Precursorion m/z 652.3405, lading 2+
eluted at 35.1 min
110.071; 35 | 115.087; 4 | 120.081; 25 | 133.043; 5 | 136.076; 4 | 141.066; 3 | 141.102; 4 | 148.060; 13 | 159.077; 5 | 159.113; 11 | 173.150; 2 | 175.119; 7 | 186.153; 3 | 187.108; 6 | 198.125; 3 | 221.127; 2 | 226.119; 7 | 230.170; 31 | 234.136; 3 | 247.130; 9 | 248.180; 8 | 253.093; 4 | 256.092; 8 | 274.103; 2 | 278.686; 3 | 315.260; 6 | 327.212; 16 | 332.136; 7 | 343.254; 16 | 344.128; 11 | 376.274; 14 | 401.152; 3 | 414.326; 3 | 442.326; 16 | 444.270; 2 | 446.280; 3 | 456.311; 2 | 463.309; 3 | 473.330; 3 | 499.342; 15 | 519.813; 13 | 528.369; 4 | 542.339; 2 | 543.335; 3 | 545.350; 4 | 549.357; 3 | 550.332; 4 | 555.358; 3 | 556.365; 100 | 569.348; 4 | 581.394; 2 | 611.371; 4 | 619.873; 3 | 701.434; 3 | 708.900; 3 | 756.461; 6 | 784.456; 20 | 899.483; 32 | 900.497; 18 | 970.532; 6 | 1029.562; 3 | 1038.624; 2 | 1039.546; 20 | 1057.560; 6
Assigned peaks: {"b4": 556.37, "b7": 899.48, "whole tag": 230.17, "b9-H2O": 1039.55, "b6": 784.46, "b2": 442.33, "b1": 343.25, "b3": 499.34, "y1": 148.06, "internal PMD": 344.13, "internal SV-CO": 159.11, "y2": 247.13, "internal DAS-H2O": 256.09, "a1": 315.26, "a6": 756.46, "internal SV": 187.11, "b9": 1057.56, "b8": 970.53, "internal AS": 159.08, "a4": 528.37, "internal AS-H2O": 141.07, "a2": 414.33, "internal GPMD": 401.15, "a9": 1029.56, "internal DAS": 274.10}
Interpretation: (+229.16)-LVGGPMDASVE (firm)
Formula: C53[13C]4H95N12[15N]O19S
Matched intensity: 60%
Bonds covered: 9 of 10
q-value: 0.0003
Protein: Cystatin-C (CST3, P01034)
Protein positions: 35-45
Peptide ends: one end was not made by the enzyme
Residues whose order the peaks leave open: P5-M6

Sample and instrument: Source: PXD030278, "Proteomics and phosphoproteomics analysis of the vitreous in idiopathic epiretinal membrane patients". Origin (species): Homo sapiens. The study characterizes the vitreous proteome and phosphoproteome of patients with idiopathic epiretinal membrane, compared with patients with idiopathic macular hole as controls, to find fibrosis-related biomarkers and therapeutic targets. Samples were TMT-labelled and pooled, with parallel reaction monitoring used for verification. The sample: material: vitreous humor. Digestion of the proteins employed trypsin. Fragmentation: HCD; instrument: Orbitrap Exploris 480.